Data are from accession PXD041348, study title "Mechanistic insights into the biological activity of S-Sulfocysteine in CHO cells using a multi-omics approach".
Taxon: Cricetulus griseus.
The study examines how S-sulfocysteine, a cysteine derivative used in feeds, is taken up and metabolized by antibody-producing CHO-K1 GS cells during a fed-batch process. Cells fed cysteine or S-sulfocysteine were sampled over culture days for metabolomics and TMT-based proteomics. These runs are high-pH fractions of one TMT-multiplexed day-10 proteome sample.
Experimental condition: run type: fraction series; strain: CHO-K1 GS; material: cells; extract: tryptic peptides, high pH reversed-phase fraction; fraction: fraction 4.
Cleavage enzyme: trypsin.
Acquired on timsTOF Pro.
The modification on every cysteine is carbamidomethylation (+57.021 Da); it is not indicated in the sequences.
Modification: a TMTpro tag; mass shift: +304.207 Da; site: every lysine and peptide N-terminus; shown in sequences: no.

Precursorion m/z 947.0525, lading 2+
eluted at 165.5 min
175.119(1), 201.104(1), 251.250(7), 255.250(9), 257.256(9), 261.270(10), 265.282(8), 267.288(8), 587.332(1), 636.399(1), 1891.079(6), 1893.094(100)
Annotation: y1 +R at 175.119, y5 at 587.332, b3 +FAL at 636.399, precursor at 1893.094
Sequence: FALGLSGGSLVPMLAR (weak)
Precursor neutral mass: 1892.090 Da